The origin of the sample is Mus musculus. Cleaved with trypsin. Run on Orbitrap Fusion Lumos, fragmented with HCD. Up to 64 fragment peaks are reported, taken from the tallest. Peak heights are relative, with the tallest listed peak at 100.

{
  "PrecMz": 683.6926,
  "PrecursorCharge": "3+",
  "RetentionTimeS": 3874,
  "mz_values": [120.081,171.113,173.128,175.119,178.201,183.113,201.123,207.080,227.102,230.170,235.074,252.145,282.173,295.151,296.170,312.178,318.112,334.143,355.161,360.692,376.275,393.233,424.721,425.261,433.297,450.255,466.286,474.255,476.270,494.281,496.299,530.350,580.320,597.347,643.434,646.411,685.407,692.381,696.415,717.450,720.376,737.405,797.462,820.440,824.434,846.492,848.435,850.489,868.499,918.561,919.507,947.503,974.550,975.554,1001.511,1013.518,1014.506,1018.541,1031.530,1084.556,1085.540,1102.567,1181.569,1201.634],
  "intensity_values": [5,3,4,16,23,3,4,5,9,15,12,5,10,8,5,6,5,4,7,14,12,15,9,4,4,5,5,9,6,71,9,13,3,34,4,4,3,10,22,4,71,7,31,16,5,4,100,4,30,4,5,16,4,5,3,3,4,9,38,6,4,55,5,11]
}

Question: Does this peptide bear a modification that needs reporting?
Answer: Yes, this peptide has a TMT 6/10/11-plex tag on the N-terminus and dioxidation on M8.

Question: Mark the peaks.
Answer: 175.119 -> y1 | 312.178 -> y2 | 425.261 -> y3 | 496.299 -> y4 | 597.347 -> y5 | 696.415 -> y6 | 797.462 -> y7 | 868.499 -> y8 | 1031.530 -> y9 | 1102.567 -> y10 | 1201.634 -> y11 | 393.233 -> b1 | 494.281 -> b2 | 720.376 -> b4 | 848.435 -> b5 | 947.503 -> b6 | 1018.541 -> b7 | 1181.569 -> b8 | 295.151 -> y2-NH3 | 580.320 -> y5-NH3 | 850.489 -> y8-H2O | 1013.518 -> y9-H2O | 1014.506 -> y9-NH3 | 1084.556 -> y10-H2O | 1085.540 -> y10-NH3 | 476.270 -> b2-H2O | 1001.511 -> b7-NH3 | 466.286 -> a2 | 692.381 -> a4 | 820.440 -> a5 | 919.507 -> a6 | 171.113 -> int. VA | 173.128 -> int. TV-CO | 183.113 -> int. TV-H2O | 201.123 -> int. TV | 207.080 -> int. AM[+31.9898]-CO | 227.102 -> int. PE | 235.074 -> int. AM[+31.9898] | 334.143 -> int. VAM[+31.9898] | 355.161 -> int. PEQ | 230.170 -> whole tag

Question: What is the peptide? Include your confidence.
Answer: [+229.1629]-YTPEQVAM[+31.9898]ATVTALHR - strong

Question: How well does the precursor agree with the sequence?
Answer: Error -0.2 ppm vs. calculated m/z 683.6927.

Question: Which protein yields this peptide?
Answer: Fructose-bisphosphate aldolase B (Aldob, Q91Y97), residues 244 to 259.

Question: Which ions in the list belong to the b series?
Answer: b1, b2, b4, b5, b6, b7 and b8.

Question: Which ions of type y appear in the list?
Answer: y1, y2, y3, y4, y5, y6, y7, y8, y9, y10 and y11.